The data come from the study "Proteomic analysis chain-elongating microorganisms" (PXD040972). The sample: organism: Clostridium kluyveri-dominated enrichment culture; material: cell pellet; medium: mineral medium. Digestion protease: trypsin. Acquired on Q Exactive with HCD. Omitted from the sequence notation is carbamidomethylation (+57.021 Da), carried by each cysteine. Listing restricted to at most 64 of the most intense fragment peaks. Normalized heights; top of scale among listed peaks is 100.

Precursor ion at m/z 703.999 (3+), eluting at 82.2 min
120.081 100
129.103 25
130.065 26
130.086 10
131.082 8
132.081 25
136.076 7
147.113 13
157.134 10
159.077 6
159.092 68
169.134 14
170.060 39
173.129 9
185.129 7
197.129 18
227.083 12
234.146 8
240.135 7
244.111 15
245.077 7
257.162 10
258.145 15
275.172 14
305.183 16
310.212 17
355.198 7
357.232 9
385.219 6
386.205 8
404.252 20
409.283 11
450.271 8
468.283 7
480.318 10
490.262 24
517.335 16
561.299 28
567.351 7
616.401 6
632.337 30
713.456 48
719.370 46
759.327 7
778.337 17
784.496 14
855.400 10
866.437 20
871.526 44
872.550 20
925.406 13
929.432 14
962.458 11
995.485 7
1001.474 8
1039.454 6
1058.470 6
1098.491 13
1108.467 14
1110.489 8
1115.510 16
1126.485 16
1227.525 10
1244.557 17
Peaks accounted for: immonium F = 120.08 | y1-H2O = 129.10 | y1-NH3 = 130.09 | internal SA-CO = 131.08 | y1 = 147.11 | internal SA = 159.08 | immonium W = 159.09 | b2 = 244.11 | internal DE = 245.08 | y2-H2O = 257.16 | y2-NH3 = 258.15 | y2 = 275.17 | y3-H2O = 385.22 | y3-NH3 = 386.21 | y4 = 490.26 | y5 = 561.30 | y6 = 632.34 | y7 = 719.37 | b7-NH3 = 855.40 | y8 = 866.44 | y17++ = 962.46 | y9 = 995.49 | b9-NH3 = 1098.49 | b9 = 1115.51 | b10-NH3 = 1227.53 | b10 = 1244.56
ID: WGLTREEQDEFSAASQQK
Assignment confidence: 0.99
Modifications: none
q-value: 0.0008
Order not fixed by the main ion series: L3-D9, S15-Q16
Further peaks fit a co-eluting peptide: KYDGENAFGGSISAPVIVASK, 3+, precursor 704.03. Ions: y2 = 234.15 | y3 = 305.18 | y4 = 404.25 | y5 = 517.34 | y6 = 616.40 | y7 = 713.46 | b7 = 778.34 | y8 = 784.50 | y9 = 871.53 | b8 = 925.41 | b10 = 1039.45 | b11 = 1126.49